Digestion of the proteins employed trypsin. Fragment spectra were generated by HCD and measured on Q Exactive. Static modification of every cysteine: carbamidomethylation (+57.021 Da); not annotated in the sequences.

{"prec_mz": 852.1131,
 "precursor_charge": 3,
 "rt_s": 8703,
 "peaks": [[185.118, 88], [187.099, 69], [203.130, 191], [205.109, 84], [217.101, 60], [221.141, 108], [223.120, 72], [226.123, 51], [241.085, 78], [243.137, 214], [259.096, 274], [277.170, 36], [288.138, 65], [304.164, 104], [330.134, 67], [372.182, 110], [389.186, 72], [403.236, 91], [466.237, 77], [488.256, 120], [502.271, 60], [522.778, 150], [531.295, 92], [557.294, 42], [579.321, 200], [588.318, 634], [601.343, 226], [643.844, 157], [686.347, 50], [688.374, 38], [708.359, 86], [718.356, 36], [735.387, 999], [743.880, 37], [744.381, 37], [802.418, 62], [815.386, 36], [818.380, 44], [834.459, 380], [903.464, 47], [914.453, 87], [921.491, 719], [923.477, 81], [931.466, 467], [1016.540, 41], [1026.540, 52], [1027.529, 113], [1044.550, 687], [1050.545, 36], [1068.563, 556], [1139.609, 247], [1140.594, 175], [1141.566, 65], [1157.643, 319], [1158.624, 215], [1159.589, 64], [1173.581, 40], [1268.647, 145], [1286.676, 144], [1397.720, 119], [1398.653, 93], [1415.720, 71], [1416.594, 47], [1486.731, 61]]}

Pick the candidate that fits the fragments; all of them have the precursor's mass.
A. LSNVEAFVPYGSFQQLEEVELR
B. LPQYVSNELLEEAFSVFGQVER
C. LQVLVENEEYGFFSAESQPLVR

B, peptide LPQYVSNELLEEAFSVFGQVER. Matched fragment ions of the b and y series: 0 for A, 18 for B and 1 for C.

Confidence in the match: 95%
Labelled peaks:
226.123: int(PQ)
241.085: int(EE-H2O)
243.137: int(EL)
259.096: int(EE)
304.164: y2+
330.134: int(EEA)
372.182: int(LEE)
389.186: int(PQY)
403.236: y3+
488.256: int(PQYV)
502.271: b4+
531.295: y4+
588.318: y5+
601.343: b5+
688.374: b6+
718.356: y6-NH3+
735.387: y6+
802.418: b7+
834.459: y7+
903.464: a8+
921.491: y8+
931.466: b8+
1026.540: b9-H2O+
1027.529: b9-NH3+
1044.550: b9+
1050.545: y9-H2O+
1068.563: y9+
1139.609: b10-H2O+
1140.594: b10-NH3+
1157.643: b10+
1268.647: y11+
1286.676: b11+
1397.720: b12-H2O+
1415.720: b12+